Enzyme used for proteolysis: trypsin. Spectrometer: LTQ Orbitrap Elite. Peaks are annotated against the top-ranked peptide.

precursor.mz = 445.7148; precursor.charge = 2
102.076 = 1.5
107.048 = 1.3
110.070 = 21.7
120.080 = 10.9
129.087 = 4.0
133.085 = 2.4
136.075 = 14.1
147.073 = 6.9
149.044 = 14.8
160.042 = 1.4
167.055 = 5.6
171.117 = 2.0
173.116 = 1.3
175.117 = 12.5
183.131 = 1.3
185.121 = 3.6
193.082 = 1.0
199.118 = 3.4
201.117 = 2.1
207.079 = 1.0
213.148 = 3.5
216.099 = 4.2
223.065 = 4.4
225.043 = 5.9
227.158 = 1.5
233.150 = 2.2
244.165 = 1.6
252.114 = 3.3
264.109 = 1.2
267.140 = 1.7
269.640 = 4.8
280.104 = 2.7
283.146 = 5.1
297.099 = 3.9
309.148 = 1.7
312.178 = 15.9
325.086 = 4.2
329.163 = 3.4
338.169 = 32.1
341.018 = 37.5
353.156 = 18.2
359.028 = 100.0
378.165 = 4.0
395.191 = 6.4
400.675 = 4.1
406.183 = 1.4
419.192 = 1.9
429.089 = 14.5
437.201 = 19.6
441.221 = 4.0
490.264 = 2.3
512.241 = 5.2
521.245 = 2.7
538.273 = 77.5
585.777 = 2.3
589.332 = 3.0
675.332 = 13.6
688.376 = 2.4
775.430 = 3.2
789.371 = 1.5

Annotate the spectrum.
175.117 -> y1 +R; 312.178 -> y2 +H; 441.221 -> y3 +E; 538.273 -> y4 +P; 269.640 -> y4^2; 675.332 -> y5 +H; 338.169 -> y5^2; 789.371 -> y6 +N; 395.191 -> y6^2; 216.099 -> b2 +TN; 353.156 -> b3 +H; 521.245 -> y4-NH3; 329.163 -> y5-H2O^2; 437.201 -> p-NH3^2; 110.070 -> H immonium

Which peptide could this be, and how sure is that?
#1 TNHPEHR [0.99]

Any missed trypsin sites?
The peptide contains none.

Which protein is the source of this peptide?
GLOBIN domain-containing protein (HPBE_LOCUS14590, A0A183G0G6), residues 56 to 62 (shared; other genes: 2).

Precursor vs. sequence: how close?
Calculation gives m/z 445.7150, hence an error of -0.5 ppm.

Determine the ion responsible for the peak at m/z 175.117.
It is y1 at m/z 175.117: the last residue (R), charge 1+.